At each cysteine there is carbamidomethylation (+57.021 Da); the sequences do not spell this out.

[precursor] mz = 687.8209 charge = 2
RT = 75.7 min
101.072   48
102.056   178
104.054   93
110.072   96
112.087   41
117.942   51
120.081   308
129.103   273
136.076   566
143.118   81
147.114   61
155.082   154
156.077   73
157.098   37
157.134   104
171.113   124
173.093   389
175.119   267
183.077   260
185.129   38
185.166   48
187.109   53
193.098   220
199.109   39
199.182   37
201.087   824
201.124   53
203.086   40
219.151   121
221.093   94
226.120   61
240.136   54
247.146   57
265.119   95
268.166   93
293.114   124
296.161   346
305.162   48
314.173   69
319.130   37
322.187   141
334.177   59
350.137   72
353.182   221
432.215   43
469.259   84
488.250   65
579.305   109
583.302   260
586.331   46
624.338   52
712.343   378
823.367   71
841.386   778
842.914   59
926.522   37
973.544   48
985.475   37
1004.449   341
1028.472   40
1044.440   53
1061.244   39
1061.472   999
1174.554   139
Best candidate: EALGYEENFFR (99%)
Chemical formula: C63H87N15O20 | Monoisotopic mass: 1373.6252 Da | Precursor mass error: +1.5 ppm | Share of listed intensity explained: 78% | Backbone bonds with an ion: 9 of 10 | Organism: Marchantia polymorpha | Precursor neutral mass: 1373.627 Da | Order not shown by the fragments: E1-A2
Fragment assignments: a1 102.06, imm R-NH3 112.09, imm F 120.08, imm Y 136.08, LG-CO internal 143.12, AL-CO internal 157.13, LG internal 171.11, a2 173.09, y1 175.12, b2-H2O 183.08, AL internal 185.13, GY-CO internal 193.10, b2 201.09, GY internal 221.09, YE-CO internal 265.12, YE internal 293.11, b3-H2O 296.16, y2-NH3 305.16, b3 314.17, y2 322.19, LGY internal 334.18, GYE internal 350.14, b4-H2O 353.18, y3 469.26, y4 583.30, y5 712.34, y6 841.39, y7 1004.45, y8-NH3 1044.44, y8 1061.47, y9 1174.55

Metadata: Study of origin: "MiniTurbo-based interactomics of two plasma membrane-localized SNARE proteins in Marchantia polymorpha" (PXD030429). Organism: Marchantia polymorpha. The peptides result from digestion with trypsin. Spectra from Q Exactive, fragmentation method HCD.